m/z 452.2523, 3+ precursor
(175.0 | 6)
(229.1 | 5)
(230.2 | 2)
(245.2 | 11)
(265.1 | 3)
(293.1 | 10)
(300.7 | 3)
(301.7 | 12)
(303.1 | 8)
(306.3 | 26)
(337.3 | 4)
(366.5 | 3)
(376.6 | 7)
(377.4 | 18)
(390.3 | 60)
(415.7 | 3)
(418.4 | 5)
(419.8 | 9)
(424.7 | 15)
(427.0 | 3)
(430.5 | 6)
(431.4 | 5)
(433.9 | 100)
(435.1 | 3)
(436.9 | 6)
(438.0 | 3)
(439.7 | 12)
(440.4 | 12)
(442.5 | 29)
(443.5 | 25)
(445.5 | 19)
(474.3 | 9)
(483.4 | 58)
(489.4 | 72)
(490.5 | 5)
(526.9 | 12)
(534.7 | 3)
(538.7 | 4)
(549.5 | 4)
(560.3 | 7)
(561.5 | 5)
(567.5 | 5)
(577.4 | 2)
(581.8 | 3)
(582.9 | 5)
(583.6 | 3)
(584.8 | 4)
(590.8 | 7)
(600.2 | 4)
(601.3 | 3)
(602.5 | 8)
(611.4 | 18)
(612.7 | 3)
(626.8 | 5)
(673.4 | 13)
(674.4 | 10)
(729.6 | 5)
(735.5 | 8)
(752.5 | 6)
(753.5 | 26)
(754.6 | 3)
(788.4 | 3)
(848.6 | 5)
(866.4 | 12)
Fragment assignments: 245.2 y4 2+ | 301.7 y5 2+ | 366.5 y6 2+ | 377.4 b7 2+ | 390.3 y3 | 424.7 b8-H2O 2+ | 433.9 b8 2+ | 474.3 b9-H2O 2+ | 483.4 b9 2+ | 489.4 y4 | 490.5 y4 isotope | 602.5 y5 | 753.5 b7 | 754.6 b7 isotope | 788.4 y7 | 848.6 b8-H2O | 866.4 b8
Top hit: ERPLAGEIVSQR
Probability: 0.99
Other candidates: nothing close
PTMs: none; Elemental formula: C57H99N19O19; Theoretical neutral mass: 1353.7365 Da; Precursor error: -1.0 ppm; Intensity explained: 55%; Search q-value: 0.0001; Order not fixed by the main ion series: E1-A5, S10-R12

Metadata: Species listed for the study: Bathymodiolus thermophilus and Bathymodiolus azoricus. Experimental condition: material: gill tissue. Proteins were digested with trypsin. Fragment m/z values are accurate only to about 0.5.